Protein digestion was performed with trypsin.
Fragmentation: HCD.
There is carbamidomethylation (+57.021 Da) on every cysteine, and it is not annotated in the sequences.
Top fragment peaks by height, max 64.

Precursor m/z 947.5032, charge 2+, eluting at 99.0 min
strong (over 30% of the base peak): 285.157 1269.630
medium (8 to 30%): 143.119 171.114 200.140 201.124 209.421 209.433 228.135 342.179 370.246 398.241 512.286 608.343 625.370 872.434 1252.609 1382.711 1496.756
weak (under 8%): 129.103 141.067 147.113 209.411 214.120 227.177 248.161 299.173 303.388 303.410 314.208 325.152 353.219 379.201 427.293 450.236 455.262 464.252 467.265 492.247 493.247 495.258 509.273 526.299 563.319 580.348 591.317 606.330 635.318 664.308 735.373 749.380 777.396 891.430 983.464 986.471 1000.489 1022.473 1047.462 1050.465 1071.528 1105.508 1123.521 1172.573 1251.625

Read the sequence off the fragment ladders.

The precursor appears at m/z 947.5032 with charge 2+; its neutral mass is 1892.992 Da.

From a start of water plus a proton (19.018), the y ions read from the C-terminal end:
y1 147.113: +128.095 = K
y2 248.161: +101.048 = T
y3 379.201: +131.040 = M
y4 493.247: +114.046 = N
y5 606.330: +113.083 = L/I
y6 735.373: +129.043 = E
y7 872.434: +137.061 = H
y8 1000.489: +128.055 = Q
y9 1071.528: +71.039 = A
y10 1172.573: +101.045 = T
y11 1269.630: +97.057 = P
y12 1382.711: +113.081 = L/I
y13 1496.756: +114.045 = N
From the final y ion to the full peptide (MH+): 397.24 = an open gap

b ladder as read from the N-terminus, with a proton (1.007) as the base:
b2 171.114: +170.107 = a gap (could be A + V, or G + L/I, in either order)
b3 285.157: +114.043 = N
b4 398.241: +113.084 = L/I
b5 512.286: +114.045 = N
b6 625.370: +113.084 = L/I

Together the steps give <170.107>NLNLPTAQHELNMTK, with each open stretch written as its mass. I and L are not distinguished.

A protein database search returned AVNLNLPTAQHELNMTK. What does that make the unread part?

The gap of 170.107 is AV, calculated 170.106.
Total: 1892.978 Da calculated, 1892.992 Da from the precursor.

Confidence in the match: almost certain
Annotated peaks: 129.103: y1-18; 143.119: a2; 147.113: y1; 171.114: b2; 200.140: int. NL-28; 214.120: int. VN; 228.135: int. NL; 248.161: y2; 285.157: b3; 342.179: int. NLN; 370.246: a4; 379.201: y3; 398.241: b4; 455.262: int. NLNL; 493.247: y4; 495.258: b5-17; 512.286: b5; 606.330: y5; 608.343: b6-17; 625.370: b6; 635.318: y11^2; 664.308: int. PTAQHE; 735.373: y6; 872.434: y7; 983.464: y8-17; 1000.489: y8; 1071.528: y9; 1172.573: y10; 1251.625: y11-18; 1252.609: y11-17; 1269.630: y11; 1382.711: y12; 1496.756: y13